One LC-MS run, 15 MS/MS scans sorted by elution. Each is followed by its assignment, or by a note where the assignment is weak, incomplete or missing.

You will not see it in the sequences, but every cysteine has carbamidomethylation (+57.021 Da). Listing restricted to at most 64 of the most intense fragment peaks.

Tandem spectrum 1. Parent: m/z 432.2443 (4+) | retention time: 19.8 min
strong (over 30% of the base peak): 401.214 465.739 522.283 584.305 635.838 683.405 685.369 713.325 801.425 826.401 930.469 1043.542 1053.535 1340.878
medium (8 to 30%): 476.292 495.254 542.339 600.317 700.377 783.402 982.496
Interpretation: IDKVAGVLETNRPDAK
Match probability: 90%
Organism: Arabidopsis thaliana
Observed mass: 1724.948 Da
Fragment ions: 401.214 is y7^2; 465.739 is y8^2; 522.283 is y9^2; 600.317 is y11^2; 635.838 is y12^2; 683.405 is b7; 685.369 is y13^2; 700.377 is y6; 783.402 is y7-18; 801.425 is y7; 930.469 is y8; 1043.542 is y9

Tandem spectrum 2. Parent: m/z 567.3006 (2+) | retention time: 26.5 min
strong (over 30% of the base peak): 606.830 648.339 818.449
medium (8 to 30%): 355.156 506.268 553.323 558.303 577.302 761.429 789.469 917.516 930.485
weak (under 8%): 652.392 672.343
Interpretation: ESVGLAAEMVK
Match probability: 99%
Organism: Arabidopsis thaliana
Observed mass: 1132.587 Da
Fragment ions: 355.156 is b4-18; 506.268 is y4; 558.303 is p-18^2; 577.302 is y5; 648.339 is y6; 761.429 is y7; 818.449 is y8; 917.516 is y9

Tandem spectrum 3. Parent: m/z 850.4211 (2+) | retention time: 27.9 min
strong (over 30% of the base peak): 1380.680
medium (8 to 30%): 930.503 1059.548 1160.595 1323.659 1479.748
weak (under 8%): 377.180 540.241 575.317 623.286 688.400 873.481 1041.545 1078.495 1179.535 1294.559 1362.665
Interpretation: TAFGVSFEGTVLNSDR
Match probability: 60%
Observed mass: 1698.828 Da
Fragment ions: 377.180 is b4; 1323.659 is b13; 1362.665 is y13-18; 1380.680 is y13

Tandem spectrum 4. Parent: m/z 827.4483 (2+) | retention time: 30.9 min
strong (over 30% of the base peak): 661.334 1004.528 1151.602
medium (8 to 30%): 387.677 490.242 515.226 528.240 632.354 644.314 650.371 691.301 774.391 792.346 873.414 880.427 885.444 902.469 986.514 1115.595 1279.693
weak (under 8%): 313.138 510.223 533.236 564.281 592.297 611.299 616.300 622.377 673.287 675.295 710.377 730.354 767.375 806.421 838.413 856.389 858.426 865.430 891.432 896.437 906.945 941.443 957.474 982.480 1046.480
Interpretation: FNIKFPTTLTSEQK
Match probability: 90%
Observed mass: 1652.882 Da
Fragment ions: 592.297 is y5; 622.377 is a5; 632.354 is b5-18; 650.371 is b5; 806.421 is y7; 986.514 is y9-18; 1004.528 is y9; 1151.602 is y10; 1279.693 is y11

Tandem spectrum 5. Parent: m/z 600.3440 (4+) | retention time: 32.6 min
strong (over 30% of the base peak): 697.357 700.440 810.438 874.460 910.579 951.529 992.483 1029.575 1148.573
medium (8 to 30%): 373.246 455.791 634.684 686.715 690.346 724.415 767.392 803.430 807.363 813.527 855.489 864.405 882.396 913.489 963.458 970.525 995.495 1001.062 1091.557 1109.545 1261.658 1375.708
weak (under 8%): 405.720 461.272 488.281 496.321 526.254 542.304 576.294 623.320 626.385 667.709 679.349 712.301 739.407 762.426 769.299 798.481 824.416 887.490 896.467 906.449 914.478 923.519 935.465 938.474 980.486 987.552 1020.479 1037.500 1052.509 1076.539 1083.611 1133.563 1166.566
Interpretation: INLGVGAYRTEEGKPLVLDVVR
Match probability: 90%
Observed mass: 2397.347 Da
Fragment ions: 455.791 is y8^2; 488.281 is y4; 634.684 is y17^3; 667.709 is y18^3; 686.715 is y19^3; 700.440 is y6; 724.415 is y20^3; 762.426 is y21^3; 813.527 is y7; 887.490 is y15^2; 910.579 is y8; 951.529 is y17^2; 1001.062 is y18^2; 1029.575 is y19^2

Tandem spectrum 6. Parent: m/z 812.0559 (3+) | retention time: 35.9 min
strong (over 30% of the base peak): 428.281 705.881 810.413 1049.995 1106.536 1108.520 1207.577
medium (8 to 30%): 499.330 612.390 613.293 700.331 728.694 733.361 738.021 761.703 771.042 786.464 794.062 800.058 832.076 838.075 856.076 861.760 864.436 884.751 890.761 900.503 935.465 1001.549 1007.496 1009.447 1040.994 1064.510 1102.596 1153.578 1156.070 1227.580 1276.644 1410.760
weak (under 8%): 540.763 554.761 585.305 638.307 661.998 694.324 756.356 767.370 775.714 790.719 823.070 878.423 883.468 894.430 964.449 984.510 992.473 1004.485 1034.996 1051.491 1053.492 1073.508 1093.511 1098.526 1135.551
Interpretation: AFFDEERNVVYEADSDSVLTK
Match probability: 90%
Organism: Arabidopsis thaliana
Observed mass: 2433.146 Da
Fragment ions: 554.761 is b9^2; 864.436 is y8; 935.465 is y9; 1009.447 is b8; 1034.996 is y18^2; 1064.510 is y10; 1108.520 is b9; 1207.577 is b10; 1227.580 is y11

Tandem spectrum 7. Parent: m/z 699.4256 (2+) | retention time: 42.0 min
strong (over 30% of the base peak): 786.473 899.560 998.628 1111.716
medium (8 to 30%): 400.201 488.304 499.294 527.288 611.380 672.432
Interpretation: ASQLVLNAIDILK
Match probability: 50%
Lower-ranked matches: ASQLVLNAIDLLK, 50%
The I/L forms fit the peaks equally well.
Observed mass: 1396.837 Da
Fragment ions under the best match: 488.304 is y4; 499.294 is b5; 611.380 is y11-18^2; 672.432 is y6; 786.473 is y7; 899.560 is y8; 998.628 is y9; 1111.716 is y10

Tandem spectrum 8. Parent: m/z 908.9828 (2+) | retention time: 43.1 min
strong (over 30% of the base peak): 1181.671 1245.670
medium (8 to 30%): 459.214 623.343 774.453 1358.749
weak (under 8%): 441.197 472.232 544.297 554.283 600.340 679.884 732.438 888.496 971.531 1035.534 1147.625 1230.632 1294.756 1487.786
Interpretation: ESIELPLM(+15.99)NPELFLR
Match probability: 90%
Observed mass: 1815.951 Da
Fragment ions: 441.197 is b4-18; 459.214 is b4; 554.283 is b5-18; 600.340 is int PELFL; 623.343 is y10^2; 679.884 is y11^2; 774.453 is y6; 888.496 is y7; 971.531 is y8-64; 1035.534 is y8; 1181.671 is y10-64; 1245.670 is y10; 1294.756 is y11-64; 1358.749 is y11; 1487.786 is y12

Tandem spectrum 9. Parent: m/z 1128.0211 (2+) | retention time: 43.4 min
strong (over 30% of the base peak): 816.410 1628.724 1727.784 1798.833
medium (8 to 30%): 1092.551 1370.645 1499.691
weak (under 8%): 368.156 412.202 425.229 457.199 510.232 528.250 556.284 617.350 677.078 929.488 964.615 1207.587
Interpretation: AAEGGAAVEEYDYLPFFYSR
Match probability: 90%
Observed mass: 2254.028 Da
Fragment ions: 368.156 is b5-18; 457.199 is b6; 510.232 is b7-18; 528.250 is b7; 816.410 is y6; 929.488 is y7; 1092.551 is y8; 1207.587 is y9; 1370.645 is y10; 1499.691 is y11; 1628.724 is y12; 1727.784 is y13; 1798.833 is y14

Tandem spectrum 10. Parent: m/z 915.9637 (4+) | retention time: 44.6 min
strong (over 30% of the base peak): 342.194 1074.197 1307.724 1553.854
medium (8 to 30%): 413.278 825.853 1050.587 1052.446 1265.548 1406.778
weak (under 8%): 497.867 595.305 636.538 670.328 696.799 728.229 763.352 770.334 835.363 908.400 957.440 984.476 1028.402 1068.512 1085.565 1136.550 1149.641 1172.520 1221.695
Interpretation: LLDVPLQGHTEECPDQFQFVSAVVDKLGYEVK
Match probability: 60%
Observed mass: 3659.826 Da
Fragment ions: 595.305 is y5; 908.400 is b16-17^2; 1050.587 is y9; 1074.197 is y28^3; 1149.641 is y10; 1307.724 is y12; 1406.778 is y13; 1553.854 is y14

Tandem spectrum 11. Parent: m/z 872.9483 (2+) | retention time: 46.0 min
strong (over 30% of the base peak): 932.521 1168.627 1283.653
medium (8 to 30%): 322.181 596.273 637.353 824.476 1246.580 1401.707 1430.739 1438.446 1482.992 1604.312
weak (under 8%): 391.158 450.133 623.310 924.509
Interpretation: SVQFDPFTSVFETLK
Match probability: 90%
Observed mass: 1743.882 Da
Fragment ions: 637.353 is y5; 924.509 is y8; 1168.627 is y10; 1283.653 is y11; 1430.739 is y12

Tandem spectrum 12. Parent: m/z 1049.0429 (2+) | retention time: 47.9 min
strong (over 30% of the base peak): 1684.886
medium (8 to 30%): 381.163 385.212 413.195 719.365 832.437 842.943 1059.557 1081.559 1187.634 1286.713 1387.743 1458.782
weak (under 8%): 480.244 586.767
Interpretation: (+42.01)-AADLPEATVQNILDQESLK
Match probability: 90%
Observed mass: 2096.071 Da
Fragment ions: 385.212 is a4; 413.195 is b4; 719.365 is y6; 832.437 is y7; 842.943 is y15^2; 1059.557 is y9; 1187.634 is y10; 1286.713 is y11; 1387.743 is y12; 1458.782 is y13; 1684.886 is y15

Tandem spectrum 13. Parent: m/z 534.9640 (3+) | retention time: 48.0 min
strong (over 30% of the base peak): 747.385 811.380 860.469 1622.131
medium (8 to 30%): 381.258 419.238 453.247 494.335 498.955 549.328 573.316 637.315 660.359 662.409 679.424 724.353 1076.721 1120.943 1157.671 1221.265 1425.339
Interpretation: ANPVALLLSSAM(+15.99)MLR
Match probability: 75%
Lower-ranked matches: ANPVALLLSSAMM(+15.99)LR, 15%
The peaks do not settle the modification site.
Observed mass: 1601.870 Da
Fragment ions under the best match: 419.238 is y3; 453.247 is b5; 494.335 is int PVALL; 573.316 is y5-64; 637.315 is y5; 679.424 is b7; 724.353 is y6; 747.385 is y7-64; 811.380 is y7; 860.469 is y8-64; 1157.671 is y11-64

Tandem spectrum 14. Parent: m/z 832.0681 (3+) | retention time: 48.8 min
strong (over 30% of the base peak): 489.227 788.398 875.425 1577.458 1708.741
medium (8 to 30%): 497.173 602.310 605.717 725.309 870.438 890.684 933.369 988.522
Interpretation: YFSPVYLFDEGSTISWIPCGR
Match probability: 90%
Organism: Arabidopsis thaliana
Observed mass: 2493.182 Da
Fragment ions: 489.227 is y4; 602.310 is y5; 788.398 is y6; 870.438 is b7; 875.425 is y7; 988.522 is y8

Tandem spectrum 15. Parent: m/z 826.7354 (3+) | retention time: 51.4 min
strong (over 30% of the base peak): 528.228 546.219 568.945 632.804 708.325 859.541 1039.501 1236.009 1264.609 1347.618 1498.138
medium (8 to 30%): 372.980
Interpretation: (-17.03)-QDAFTLDVLEVPQGSGSGFVWDK
Match probability: 60%
Observed mass: 2477.184 Da
Fragment ions: 546.219 is b5; 632.804 is y12^2; 1039.501 is y10; 1264.609 is y12

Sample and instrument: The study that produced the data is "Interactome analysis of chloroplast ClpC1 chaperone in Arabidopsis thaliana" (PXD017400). The biological material was derived from Arabidopsis thaliana. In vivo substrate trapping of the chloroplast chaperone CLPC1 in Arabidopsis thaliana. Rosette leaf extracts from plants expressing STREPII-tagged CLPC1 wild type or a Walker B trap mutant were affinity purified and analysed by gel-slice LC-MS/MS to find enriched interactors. Experimental condition: material: rosette leaf, StrepTactin affinity eluate. Digested with trypsin. Instrument: Q Exactive.